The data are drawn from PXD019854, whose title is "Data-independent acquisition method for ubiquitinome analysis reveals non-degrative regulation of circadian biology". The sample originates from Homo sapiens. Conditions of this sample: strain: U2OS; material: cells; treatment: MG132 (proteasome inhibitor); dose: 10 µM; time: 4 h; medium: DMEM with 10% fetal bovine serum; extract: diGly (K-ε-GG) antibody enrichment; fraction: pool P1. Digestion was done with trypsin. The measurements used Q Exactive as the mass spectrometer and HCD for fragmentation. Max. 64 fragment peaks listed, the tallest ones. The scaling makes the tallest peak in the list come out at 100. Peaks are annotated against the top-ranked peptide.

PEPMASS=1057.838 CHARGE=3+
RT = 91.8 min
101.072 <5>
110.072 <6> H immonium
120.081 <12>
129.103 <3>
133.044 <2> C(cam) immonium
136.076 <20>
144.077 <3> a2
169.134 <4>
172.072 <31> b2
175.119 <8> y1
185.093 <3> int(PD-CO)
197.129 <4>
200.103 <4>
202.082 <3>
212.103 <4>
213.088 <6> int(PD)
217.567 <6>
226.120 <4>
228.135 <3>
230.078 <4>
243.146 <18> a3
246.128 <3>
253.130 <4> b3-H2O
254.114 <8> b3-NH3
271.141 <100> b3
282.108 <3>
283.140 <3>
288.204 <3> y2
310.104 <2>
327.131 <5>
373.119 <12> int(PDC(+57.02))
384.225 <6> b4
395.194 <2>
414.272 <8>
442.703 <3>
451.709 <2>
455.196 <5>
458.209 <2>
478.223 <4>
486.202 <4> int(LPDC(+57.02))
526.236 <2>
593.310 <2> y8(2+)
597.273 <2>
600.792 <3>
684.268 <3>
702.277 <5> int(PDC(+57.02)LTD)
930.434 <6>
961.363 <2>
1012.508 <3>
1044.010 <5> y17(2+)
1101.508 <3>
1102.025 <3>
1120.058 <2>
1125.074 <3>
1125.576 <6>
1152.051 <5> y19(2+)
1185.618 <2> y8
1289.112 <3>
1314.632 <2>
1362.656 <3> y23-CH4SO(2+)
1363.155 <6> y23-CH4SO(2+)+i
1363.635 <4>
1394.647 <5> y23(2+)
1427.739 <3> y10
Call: NGVLPDC(+57.02)LTDGSDVVSDLEHEEM(+15.99)K(+114.04)ILR (prob. 0.90)
Modifications: carbamidomethylation on C7, oxidation on M23 and a diglycine remnant of ubiquitin on K24
Calculated monoisotopic mass: 3170.4860 Da
Explained intensity: 60%
Bond coverage: 9 of 26
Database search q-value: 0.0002
Organism: Homo sapiens
Order taken from the database: N1-G2, P5-L8, T9-D10, G11-D17, L18-E19, H20-I25